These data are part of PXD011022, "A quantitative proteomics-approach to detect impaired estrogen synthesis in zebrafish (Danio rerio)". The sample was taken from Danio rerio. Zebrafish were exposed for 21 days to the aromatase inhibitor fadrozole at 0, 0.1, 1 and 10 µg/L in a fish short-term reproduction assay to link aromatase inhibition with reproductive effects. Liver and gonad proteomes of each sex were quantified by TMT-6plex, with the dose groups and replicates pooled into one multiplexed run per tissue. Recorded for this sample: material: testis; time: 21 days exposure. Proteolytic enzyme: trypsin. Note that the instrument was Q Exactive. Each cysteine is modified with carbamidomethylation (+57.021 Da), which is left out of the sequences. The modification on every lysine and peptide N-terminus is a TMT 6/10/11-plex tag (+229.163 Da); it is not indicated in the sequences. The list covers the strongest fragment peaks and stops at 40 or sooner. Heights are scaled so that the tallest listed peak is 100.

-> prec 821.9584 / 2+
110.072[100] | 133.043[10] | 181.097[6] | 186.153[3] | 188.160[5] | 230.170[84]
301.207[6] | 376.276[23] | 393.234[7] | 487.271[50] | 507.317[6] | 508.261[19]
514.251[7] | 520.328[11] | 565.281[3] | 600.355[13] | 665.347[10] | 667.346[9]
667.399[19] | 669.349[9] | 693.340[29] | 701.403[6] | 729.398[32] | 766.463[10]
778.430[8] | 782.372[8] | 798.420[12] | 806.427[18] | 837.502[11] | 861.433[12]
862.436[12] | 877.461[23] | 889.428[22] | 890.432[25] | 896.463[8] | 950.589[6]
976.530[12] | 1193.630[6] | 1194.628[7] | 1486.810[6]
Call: YDGQIAVFGSK
Match confidence: 99%
Modified residues: only the fixed ones
Formula: C70[13C]8H121N15[15N]2O21
Mass error: -6.7 ppm
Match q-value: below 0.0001
Protein match: E1 ubiquitin-activating enzyme (uba1, A0A8M2B975)
Residues: 452-462
Protein's organism: Danio rerio
Order not shown by the fragments: G9-S10
Fragment annotation: 230.170 is intact tag; 693.340 is b4; 376.276 is y1; 877.461 is b6; 667.399 is y4; 508.261 is b2; 806.427 is b5; 976.530 is b7; 520.328 is y3; 837.502 is y6; 665.347 is a4; 766.463 is y5; 778.430 is a5; 393.234 is b1; 950.589 is y7; 565.281 is b3